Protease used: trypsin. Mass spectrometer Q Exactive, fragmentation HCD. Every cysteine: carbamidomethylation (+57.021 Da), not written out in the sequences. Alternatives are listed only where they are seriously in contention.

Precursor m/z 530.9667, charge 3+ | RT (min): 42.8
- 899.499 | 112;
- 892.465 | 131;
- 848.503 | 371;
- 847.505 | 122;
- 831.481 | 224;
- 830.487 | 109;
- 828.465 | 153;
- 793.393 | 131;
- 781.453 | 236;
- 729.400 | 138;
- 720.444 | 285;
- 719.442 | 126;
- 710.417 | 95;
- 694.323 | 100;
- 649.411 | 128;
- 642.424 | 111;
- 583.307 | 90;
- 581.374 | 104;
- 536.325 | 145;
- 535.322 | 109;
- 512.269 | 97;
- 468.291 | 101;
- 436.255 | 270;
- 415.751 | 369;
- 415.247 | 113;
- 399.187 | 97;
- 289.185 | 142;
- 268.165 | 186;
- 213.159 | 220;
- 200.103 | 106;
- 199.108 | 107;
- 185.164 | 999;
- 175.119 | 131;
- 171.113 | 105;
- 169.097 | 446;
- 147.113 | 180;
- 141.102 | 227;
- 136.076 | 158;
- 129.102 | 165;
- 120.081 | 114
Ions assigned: [(147.113, "y1"), (468.291, "y4"), (581.374, "y5"), (710.417, "y6"), (781.453, "y7"), (199.108, "b2"), (399.187, "b4"), (512.269, "b5"), (583.307, "b6"), (129.102, "y1-H2O"), (171.113, "a2")]
Match: TPEALAQVAELHALK - 99%
PTMs: none
Molecular formula: C71H119N19O22
Precursor mass error: +0.4 ppm
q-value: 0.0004
Neutral mass: 1589.878 Da
Peptide ends: one end was not made by the enzyme